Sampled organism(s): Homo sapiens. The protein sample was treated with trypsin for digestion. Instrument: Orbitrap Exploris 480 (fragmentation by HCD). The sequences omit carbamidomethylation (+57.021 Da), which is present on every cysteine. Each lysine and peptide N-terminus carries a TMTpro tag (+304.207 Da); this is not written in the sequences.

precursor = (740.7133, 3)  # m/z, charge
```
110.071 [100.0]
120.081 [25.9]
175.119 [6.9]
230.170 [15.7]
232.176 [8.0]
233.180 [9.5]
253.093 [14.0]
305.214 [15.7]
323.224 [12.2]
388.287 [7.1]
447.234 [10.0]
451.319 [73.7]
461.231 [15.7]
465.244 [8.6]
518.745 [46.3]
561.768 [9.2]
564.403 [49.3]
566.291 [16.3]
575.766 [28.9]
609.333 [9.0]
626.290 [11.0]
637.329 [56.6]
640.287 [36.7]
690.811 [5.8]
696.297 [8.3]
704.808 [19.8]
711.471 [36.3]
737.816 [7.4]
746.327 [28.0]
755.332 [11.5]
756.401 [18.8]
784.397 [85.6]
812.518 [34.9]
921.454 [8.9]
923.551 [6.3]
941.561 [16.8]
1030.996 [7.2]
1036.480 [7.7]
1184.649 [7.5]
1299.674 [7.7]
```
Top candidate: CTAFHDNEETFLK
Reliability: 0.99
Could also be: none close
PTMs: only the fixed ones
Elemental formula: C86[13C]14H152N20[15N]4O30S
Precursor mass error: +0.1 ppm
Share of listed intensity explained: 88%
Cleavages seen: 12 of 12
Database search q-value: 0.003
Source protein: Albumin (ALB, P02768)
Location: 148-160
Taxon: Homo sapiens
Precursor neutral mass: 2219.118 Da
Peptide ends: one end was not made by the enzyme
Order not shown by the fragments: none
What each peak is:
```
110.071 [100.0] [imm H]
120.081 [25.9] [imm F]
175.119 [6.9] [unknown]
230.170 [15.7] [unknown]
232.176 [8.0] [unknown]
233.180 [9.5] [unknown]
253.093 [14.0] [int(HD)]
305.214 [15.7] [intact tag]
323.224 [12.2] [unknown]
388.287 [7.1] [unknown]
447.234 [10.0] [unknown]
451.319 [73.7] [y_1]
461.231 [15.7] [b_5 2+]
465.244 [8.6] [b_1]
518.745 [46.3] [b_6 2+]
561.768 [9.2] [unknown]
564.403 [49.3] [y_2]
566.291 [16.3] [b_2]
575.766 [28.9] [b_7 2+]
609.333 [9.0] [a_3]
626.290 [11.0] [unknown]
637.329 [56.6] [b_3]
640.287 [36.7] [b_8 2+]
690.811 [5.8] [unknown]
696.297 [8.3] [b_9-NH3 2+]
704.808 [19.8] [b_9 2+]
711.471 [36.3] [y_3]
737.816 [7.4] [unknown]
746.327 [28.0] [b_10-H2O 2+]
755.332 [11.5] [b_10 2+]
756.401 [18.8] [a_4]
784.397 [85.6] [b_4]
812.518 [34.9] [y_4]
921.454 [8.9] [b_5]
923.551 [6.3] [y_5-H2O]
941.561 [16.8] [y_5]
1030.996 [7.2] [unknown]
1036.480 [7.7] [b_6]
1184.649 [7.5] [y_7]
1299.674 [7.7] [y_8]
```